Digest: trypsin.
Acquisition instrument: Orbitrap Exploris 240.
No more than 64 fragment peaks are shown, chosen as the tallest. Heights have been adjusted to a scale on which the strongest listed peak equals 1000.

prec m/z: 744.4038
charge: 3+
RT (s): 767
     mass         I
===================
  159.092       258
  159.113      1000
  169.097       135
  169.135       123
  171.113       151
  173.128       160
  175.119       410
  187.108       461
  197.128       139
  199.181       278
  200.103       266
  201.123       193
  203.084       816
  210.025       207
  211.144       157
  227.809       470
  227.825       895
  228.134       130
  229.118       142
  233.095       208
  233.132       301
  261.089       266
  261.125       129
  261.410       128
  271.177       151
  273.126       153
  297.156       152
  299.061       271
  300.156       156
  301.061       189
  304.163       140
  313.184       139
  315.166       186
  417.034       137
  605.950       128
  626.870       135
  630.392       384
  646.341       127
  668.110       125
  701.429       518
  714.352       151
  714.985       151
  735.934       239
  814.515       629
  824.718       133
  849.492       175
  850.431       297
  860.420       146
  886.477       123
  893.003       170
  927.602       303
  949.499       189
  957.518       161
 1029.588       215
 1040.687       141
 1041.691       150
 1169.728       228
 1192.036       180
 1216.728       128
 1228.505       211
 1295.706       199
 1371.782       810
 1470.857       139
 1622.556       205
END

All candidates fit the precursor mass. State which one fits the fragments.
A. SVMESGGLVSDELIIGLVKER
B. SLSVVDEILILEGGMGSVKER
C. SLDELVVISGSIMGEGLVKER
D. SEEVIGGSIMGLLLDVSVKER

Candidate A.

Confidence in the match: confident, 99%
Fragment ions:
mz,ion
159.113,a2
169.097,b2-H2O
175.119,y1
187.108,b2
228.134,int(GGL)
304.163,y2
315.166,int(SGGL)
701.429,y6
735.934,y13(2+)
814.515,y7
849.492,y16(2+)
860.420,b9
893.003,y17(2+)
927.602,y8
957.518,y18(2+)
1040.687,y9
1041.691,y9 isotope
1169.728,y10
1371.782,y12
1470.857,y13